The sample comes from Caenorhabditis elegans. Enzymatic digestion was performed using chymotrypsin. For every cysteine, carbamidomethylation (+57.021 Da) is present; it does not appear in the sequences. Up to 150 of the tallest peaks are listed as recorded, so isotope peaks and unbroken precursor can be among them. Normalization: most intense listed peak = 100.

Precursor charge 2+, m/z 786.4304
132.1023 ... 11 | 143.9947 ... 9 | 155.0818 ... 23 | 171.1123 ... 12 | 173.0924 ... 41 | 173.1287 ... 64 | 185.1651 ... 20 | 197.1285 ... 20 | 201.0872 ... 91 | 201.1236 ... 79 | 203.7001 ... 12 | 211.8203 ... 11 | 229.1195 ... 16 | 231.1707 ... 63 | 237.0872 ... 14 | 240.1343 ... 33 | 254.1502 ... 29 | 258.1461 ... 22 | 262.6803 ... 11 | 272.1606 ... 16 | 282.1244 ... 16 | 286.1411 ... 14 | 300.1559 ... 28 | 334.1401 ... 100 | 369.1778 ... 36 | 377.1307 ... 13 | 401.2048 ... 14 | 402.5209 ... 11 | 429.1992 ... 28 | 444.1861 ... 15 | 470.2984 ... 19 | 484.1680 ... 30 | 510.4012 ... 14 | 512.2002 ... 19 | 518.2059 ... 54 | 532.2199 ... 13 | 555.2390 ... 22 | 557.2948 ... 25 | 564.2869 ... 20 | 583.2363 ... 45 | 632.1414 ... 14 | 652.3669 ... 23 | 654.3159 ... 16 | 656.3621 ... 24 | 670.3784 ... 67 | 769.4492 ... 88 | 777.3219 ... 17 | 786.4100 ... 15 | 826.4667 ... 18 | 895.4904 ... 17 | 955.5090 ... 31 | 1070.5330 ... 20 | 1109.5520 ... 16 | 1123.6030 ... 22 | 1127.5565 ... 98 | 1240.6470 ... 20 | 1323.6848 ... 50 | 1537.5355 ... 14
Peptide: AEVEKLVGEDGLTVL
Certainty: firm, 99%
Could also be: none
Chemical formula: C69H118N16O25
Monoisotopic mass: 1570.8454 Da
Intensity explained: 60%
Observed mass: 1570.846 Da
Residues the ladder does not order: A1-E2
Annotation:
m/z 132.10: y1
m/z 171.11: int. GL
m/z 173.09: a2
m/z 173.13: int. TV-28
m/z 201.09: b2
m/z 201.12: int. TV
m/z 229.12: int. EV
m/z 231.17: y2
m/z 240.13: int. EK-18
m/z 258.15: int. EK
m/z 272.16: a3
m/z 286.14: int. VGE
m/z 300.16: b3
m/z 401.20: a4
m/z 429.20: b4
m/z 470.30: int. VEKL
m/z 557.29: b5
m/z 564.29: b11^2
m/z 652.37: b6-18
m/z 670.38: b6
m/z 769.45: b7
m/z 826.47: b8
m/z 955.51: b9
m/z 1070.53: b10
m/z 1109.55: b11-18
m/z 1127.56: b11
m/z 1240.65: b12
m/z 1323.68: b13-18